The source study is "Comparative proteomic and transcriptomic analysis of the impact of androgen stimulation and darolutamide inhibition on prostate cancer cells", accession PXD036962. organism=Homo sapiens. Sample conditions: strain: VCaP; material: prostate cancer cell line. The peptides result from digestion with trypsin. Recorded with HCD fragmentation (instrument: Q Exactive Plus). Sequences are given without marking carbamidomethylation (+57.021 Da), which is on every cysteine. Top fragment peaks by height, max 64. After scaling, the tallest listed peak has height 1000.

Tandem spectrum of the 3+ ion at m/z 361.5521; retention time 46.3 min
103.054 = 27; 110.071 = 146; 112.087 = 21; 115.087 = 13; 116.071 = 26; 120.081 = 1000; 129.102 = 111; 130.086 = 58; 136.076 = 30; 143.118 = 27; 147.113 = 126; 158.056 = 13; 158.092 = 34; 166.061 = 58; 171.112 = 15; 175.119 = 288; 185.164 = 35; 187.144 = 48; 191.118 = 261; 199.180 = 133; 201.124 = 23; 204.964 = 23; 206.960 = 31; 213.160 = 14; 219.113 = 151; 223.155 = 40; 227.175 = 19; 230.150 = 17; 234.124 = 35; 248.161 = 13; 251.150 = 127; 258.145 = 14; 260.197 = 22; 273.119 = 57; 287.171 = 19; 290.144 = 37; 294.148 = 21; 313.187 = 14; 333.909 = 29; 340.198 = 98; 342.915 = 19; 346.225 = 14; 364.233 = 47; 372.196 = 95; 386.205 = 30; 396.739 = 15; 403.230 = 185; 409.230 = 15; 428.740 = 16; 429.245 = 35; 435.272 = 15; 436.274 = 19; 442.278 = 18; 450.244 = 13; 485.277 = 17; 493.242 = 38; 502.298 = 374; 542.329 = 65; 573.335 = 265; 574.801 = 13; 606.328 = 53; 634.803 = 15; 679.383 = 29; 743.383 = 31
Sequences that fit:
1. LIIHLAQM(ox)K, secure
Formula: C49H87N13O12S
Calculated mass: 1081.6318 Da
Cleavages seen: 7 of 8
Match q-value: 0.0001
Protein match: Transmembrane prolyl 4-hydroxylase (P4HTM, Q9NXG6)
Position in protein: 158-166
Organism: Homo sapiens
Measured neutral mass: 1081.634 Da
Residues whose order the peaks leave open: A6-Q7
Assigned peaks:
103.054 = 27 ?; 110.071 = 146 immonium H; 112.087 = 21 ?; 115.087 = 13 ?; 116.071 = 26 ?; 120.081 = 1000 ?; 129.102 = 111 y1-H2O; 130.086 = 58 y1-NH3; 136.076 = 30 ?; 143.118 = 27 ?; 147.113 = 126 y1; 158.056 = 13 ?; 158.092 = 34 ?; 166.061 = 58 ?; 171.112 = 15 ?; 175.119 = 288 ?; 185.164 = 35 ?; 187.144 = 48 ?; 191.118 = 261 ?; 199.180 = 133 a2; 201.124 = 23 ?; 204.964 = 23 ?; 206.960 = 31 ?; 213.160 = 14 ?; 219.113 = 151 ?; 223.155 = 40 ?; 227.175 = 19 b2; 230.150 = 17 y2-CH4SO; 234.124 = 35 ?; 248.161 = 13 ?; 251.150 = 127 ?; 258.145 = 14 ?; 260.197 = 22 ?; 273.119 = 57 ?; 287.171 = 19 ?; 290.144 = 37 ?; 294.148 = 21 y2; 313.187 = 14 ?; 333.909 = 29 ?; 340.198 = 98 y6-CH4SO(2+); 342.915 = 19 ?; 346.225 = 14 ?; 364.233 = 47 ?; 372.196 = 95 y6(2+); 386.205 = 30 ?; 396.739 = 15 y7-CH4SO(2+); 403.230 = 185 ?; 409.230 = 15 ?; 428.740 = 16 y7(2+); 429.245 = 35 y4-CH4SO; 435.272 = 15 ?; 436.274 = 19 ?; 442.278 = 18 ?; 450.244 = 13 ?; 485.277 = 17 y8(2+); 493.242 = 38 y4; 502.298 = 374 ?; 542.329 = 65 y5-CH4SO; 573.335 = 265 ?; 574.801 = 13 ?; 606.328 = 53 y5; 634.803 = 15 ?; 679.383 = 29 y6-CH4SO; 743.383 = 31 y6